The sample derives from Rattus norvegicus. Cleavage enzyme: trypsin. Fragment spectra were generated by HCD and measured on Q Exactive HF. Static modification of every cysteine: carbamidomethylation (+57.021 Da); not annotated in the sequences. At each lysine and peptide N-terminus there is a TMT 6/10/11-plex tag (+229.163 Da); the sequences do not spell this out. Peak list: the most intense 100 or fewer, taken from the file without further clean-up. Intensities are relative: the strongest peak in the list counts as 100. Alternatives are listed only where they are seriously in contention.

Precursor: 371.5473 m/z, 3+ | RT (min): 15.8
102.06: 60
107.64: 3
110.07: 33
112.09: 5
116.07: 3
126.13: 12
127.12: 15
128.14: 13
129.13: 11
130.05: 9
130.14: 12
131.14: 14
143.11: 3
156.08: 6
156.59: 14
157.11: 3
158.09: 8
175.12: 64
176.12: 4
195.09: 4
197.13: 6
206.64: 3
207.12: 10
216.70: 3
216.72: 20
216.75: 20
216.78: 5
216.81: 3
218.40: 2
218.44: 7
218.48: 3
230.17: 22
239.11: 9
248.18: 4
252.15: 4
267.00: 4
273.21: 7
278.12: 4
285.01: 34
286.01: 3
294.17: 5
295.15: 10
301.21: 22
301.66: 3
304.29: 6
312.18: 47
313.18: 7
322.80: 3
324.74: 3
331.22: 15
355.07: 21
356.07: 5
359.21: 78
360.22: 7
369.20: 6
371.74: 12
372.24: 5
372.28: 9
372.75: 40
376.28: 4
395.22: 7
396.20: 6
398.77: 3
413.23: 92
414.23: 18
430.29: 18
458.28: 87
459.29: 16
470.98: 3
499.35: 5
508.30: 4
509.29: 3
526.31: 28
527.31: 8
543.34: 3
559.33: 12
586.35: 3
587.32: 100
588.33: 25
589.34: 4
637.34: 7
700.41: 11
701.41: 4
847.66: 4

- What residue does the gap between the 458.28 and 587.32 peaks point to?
  The observed gap, 129.04, agrees with the residue mass of glutamate (E), 129.04.

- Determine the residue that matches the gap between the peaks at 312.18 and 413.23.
  Difference 101.05, in line with threonine (T) (residue mass 101.05).

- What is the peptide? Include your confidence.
  EVELTHR
ID confidence: near certain, 99%
Runners-up: -

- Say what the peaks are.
  102.06 = E immonium, 110.07 = H immonium, 112.09 = R-17 immonium, 126.13 = reporter, 127.12 = reporter, 128.14 = reporter, 129.13 = reporter, 130.14 = reporter, 131.14 = reporter, 156.59 = y2(2+), 157.11 = y1-18, 158.09 = y1-17, 175.12 = y1, 176.12 = y1+i, 207.12 = y3(2+), 230.17 = tag ion, 239.11 = internal TH, 252.15 = y6(3+), 294.17 = y2-18, 295.15 = y2-17, 312.18 = y2, 313.18 = y2+i, 331.22 = a1, 359.21 = b1, 360.22 = b1+i, 369.20 = y6-17(2+), 395.22 = y3-18, 396.20 = y3-17, 413.23 = y3, 414.23 = y3+i, 430.29 = a2, 458.28 = b2, 459.29 = b2+i, 508.30 = y4-18, 526.31 = y4, 527.31 = y4+i, 559.33 = a3, 587.32 = b3, 588.33 = b3+i, 637.34 = y5-18, 700.41 = b4, 701.41 = b4+i